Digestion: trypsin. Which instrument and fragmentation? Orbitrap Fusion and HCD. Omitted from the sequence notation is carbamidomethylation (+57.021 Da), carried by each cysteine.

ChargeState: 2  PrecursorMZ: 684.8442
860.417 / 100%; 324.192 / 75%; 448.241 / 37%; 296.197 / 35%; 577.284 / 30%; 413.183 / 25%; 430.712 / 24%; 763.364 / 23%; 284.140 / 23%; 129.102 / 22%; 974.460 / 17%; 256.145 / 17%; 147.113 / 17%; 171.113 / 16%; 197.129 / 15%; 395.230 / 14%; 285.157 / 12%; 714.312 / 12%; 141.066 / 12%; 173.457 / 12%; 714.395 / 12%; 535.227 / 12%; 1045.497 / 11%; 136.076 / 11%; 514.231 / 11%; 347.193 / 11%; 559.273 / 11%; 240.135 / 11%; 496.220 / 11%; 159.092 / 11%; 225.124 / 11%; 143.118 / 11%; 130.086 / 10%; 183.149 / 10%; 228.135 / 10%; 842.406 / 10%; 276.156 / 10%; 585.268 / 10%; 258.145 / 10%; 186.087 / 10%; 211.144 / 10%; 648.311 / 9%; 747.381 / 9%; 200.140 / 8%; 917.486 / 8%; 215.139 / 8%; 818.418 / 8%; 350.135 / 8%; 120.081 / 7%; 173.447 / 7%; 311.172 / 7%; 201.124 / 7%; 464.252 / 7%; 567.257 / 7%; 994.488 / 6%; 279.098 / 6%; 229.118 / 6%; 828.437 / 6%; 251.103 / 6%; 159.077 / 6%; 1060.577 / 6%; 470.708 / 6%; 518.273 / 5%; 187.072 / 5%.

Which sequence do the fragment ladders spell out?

With a charge of 2+, the precursor at m/z 684.8442 amounts to 1367.674 Da as a neutral molecule.

y fragments, read from the C-terminus, starting with one water and one proton (19.018):
y1 147.113: +128.095 = K
y2 276.156: +129.043 = E
y3 347.193: +71.037 = A
y4 448.241: +101.048 = T
y5 577.284: +129.043 = E
y6 763.364: +186.080 = W
y7 860.417: +97.053 = P
y8 974.460: +114.043 = N
y9 1045.497: +71.037 = A
From the last y ion up to MH+: 323.18 = an unassigned stretch

The b series goes from the N-terminus, and its starting value is a proton (1.007):
b? 225.124: +224.117 = an unassigned stretch
b? 324.192: +99.068 = V
b? 395.230: +71.038 = A

Partial sequence: <224.117>VANPWETAEK.

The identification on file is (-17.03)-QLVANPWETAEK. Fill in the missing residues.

(-17.03)-QL weighs 224.116, for the gap of 224.117.
The whole peptide comes to 1367.672 Da, against 1367.674 measured.

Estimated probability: 99%
Ion assignments:
y1-H2O	129.102
y1-NH3	130.086
y1	147.113
W immonium	159.092
AN internal	186.087
a2	197.129
b2	225.124
PW-CO internal	256.145
y2-H2O	258.145
y2	276.156
PW internal	284.140
VAN internal	285.157
a3	296.197
b3	324.192
y3	347.193
b4	395.230
PWE internal	413.183
y7^2	430.712
y4	448.241
PWET internal	514.231
y5-H2O	559.273
y5	577.284
PWETA internal	585.268
PWETAE internal	714.312
y6	763.364
y7-H2O	842.406
y7	860.417
y8	974.460
y9	1045.497
Probable second peptide in the scan: VAPGHNEIVPLVNPVNAWK (3+), giving b2 171.113, y4 518.273, y6 714.395, b8 818.418, y7 828.437, b9 917.486